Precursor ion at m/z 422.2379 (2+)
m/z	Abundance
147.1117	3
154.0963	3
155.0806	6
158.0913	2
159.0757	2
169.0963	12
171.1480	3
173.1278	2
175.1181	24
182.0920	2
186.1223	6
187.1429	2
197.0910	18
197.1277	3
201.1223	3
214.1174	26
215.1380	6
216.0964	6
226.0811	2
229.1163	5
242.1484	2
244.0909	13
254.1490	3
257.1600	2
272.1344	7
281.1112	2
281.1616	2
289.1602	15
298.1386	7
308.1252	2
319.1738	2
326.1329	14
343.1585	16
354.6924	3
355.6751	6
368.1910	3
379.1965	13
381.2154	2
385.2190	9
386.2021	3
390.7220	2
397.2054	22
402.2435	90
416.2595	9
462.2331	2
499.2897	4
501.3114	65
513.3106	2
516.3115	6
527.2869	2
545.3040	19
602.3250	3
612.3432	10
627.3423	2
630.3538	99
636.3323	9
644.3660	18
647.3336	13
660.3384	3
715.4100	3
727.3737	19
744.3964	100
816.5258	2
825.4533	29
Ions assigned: y6 at 744.3964, y5 at 630.3538, y3 at 402.2435, y4 at 501.3114, b2 at 214.1174, y1 at 175.1181, y6-NH3 at 727.3737, b2-NH3 at 197.0910, b3 at 343.1585, y2 at 289.1602, b3-NH3 at 326.1329, NE internal at 244.0909, y5-H2O at 612.3432, y3-NH3 at 385.2190, y2-NH3 at 272.1344, a2 at 186.1223, NE-CO internal at 216.0964, EV internal at 229.1163, EV-CO internal at 201.1223, y1-NH3 at 158.0913, NE-H2O internal at 226.0811
Interpretation: VNEVLNR - 99%
Formula: C35H62N12O12 | Share of listed intensity explained: 69% | Cleavages seen: 6 of 6 | From protein: GTP-binding protein 4 (GTPBP4, Q9BZE4) | Location: 353-359 | Measured neutral mass: 842.461 Da

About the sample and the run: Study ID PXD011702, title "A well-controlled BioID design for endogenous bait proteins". Biological source: Homo sapiens. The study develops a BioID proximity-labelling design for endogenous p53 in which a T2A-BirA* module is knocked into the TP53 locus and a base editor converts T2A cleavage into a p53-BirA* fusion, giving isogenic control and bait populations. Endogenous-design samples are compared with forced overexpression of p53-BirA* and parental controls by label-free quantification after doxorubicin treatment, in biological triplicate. Sample details: strain: HCT116; material: cells; treatment: doxorubicin and biotin; dose: doxorubicin 1 µM; biotin 50 µM; time: 24 h; medium: McCoy's 5A with dialyzed FBS; extract: streptavidin enrichment of biotinylated proteins. Protein cleavage by trypsin. Mass spectrometer: Q Exactive. The software merged each recognised isotope cluster into one peak at charge 1.